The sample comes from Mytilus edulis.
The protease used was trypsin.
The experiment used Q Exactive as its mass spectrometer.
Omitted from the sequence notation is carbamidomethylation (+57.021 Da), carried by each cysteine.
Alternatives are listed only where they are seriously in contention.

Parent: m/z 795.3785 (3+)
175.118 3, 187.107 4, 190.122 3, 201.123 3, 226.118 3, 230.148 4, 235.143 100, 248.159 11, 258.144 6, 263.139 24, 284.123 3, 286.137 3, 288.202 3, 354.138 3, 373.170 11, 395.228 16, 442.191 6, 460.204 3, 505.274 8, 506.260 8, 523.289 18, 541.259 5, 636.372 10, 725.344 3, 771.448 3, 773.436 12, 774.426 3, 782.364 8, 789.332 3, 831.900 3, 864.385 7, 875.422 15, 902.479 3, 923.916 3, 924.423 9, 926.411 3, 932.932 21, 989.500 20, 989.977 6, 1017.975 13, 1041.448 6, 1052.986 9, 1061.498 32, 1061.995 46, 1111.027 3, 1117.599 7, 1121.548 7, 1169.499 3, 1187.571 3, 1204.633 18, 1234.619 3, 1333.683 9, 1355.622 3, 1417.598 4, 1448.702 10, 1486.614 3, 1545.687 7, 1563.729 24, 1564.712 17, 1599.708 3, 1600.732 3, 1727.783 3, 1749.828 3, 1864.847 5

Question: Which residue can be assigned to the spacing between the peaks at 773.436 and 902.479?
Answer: Here the gap is 129.043, a match for glutamate (E) with its residue mass of 129.043.

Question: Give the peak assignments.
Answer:
187.11 internal VS
230.15 y2-H2O
235.14 a2
248.16 y2
258.14 internal SGI
263.14 b2
286.14 internal GID
354.14 internal SEH
373.17 internal SGID
395.23 y3
460.20 internal DESK
505.27 y4-H2O
506.26 y4-NH3
523.29 y4
636.37 y5
773.44 y6
782.36 y13^2
831.90 y14^2
875.42 y15^2
902.48 y7
923.92 y16-H2O^2
924.42 y16-NH3^2
932.93 y16^2
989.50 y8
1017.98 y18^2
1052.99 y19-NH3^2
1061.50 y19^2
1062.00 y19^2+i
1111.03 y20^2
1117.60 y9
1204.63 y10
1333.68 y11
1448.70 y12
1563.73 y13
1749.83 y15
1864.85 y16

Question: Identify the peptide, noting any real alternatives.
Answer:
1. YVSGIDSVDDESKSEHIQFTK (0.99)